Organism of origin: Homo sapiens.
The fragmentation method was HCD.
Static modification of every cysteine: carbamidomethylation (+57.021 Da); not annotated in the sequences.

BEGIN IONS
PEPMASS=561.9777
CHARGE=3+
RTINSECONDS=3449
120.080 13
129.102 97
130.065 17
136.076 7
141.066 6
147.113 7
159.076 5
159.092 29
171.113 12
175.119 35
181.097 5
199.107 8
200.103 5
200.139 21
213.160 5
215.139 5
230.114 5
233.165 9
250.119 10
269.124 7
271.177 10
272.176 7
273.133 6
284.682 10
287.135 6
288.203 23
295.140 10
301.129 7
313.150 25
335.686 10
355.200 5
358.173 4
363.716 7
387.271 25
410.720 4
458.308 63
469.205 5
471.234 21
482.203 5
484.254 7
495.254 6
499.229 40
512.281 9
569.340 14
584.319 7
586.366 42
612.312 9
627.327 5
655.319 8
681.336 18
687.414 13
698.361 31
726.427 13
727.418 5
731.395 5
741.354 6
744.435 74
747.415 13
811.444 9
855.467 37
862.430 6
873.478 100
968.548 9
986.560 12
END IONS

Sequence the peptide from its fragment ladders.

In neutral form, the 3+ precursor at m/z 561.9777 has a mass of 1682.911 Da.

y fragments, read from the C-terminus, starting with one water and one proton (19.018):
y1 175.119: +156.101 = R
y2 288.203: +113.084 = L/I
y3 387.271: +99.068 = V
y4 458.308: +71.037 = A
y5 586.366: +128.058 = Q
y6 687.414: +101.048 = T
y7 744.435: +57.021 = G
y8 873.478: +129.043 = E
y9 986.560: +113.082 = L/I
Remaining mass between the last y ion and MH+: 697.36 = an open gap

Take a proton (1.007) as the start and read the b series from the N-terminus:
b2 200.139: +199.132 = a gap (could be A + K, in either order)
b ion 512.281: +312.142 = an open gap
b ion 698.361: +186.080 = W
b ion 811.444: +113.083 = L/I

Sequence with mass gaps: <gap 199.132><gap 312.142>WLEGTQAVLR. L is written for L/I.

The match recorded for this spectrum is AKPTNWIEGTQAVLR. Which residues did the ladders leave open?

The gap of 199.132 is AK, calculated 199.132.
The gap of 312.142 is PTN, calculated 312.143.
Whole peptide: calculated 1682.910 Da, measured 1682.911.

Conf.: 0.98
Matched peaks: 873.478: y8, 744.435: y7, 458.308: y4, 586.366: y5, 499.229: internal PTNW, 855.467: y8-18, 175.119: y1, 698.361: b6, 159.092: immonium W, 313.150: internal PTN, 387.271: y3, 288.203: y2, 200.139: b2, 681.336: b6-17, 569.340: y5-17, 687.414: y6, 726.427: y7-18, 986.560: y9, 171.113: internal AV, 295.140: internal PTN-18, 271.177: y2-17, 968.548: y9-18, 811.444: b7, 512.281: b5, 612.312: internal PTNWI, 199.107: internal PT, 301.129: internal NW, 269.124: internal GTQ-18, 363.716: y7-18^2, 141.066: internal GT-18, 273.133: internal NW-28, 741.354: internal PTNWIE, 287.135: internal GTQ, 495.254: b5-17, 230.114: internal TQ, 181.097: internal PT-18, 159.076: internal GT, 213.160: internal VL, 200.103: internal QA, 358.173: internal GTQA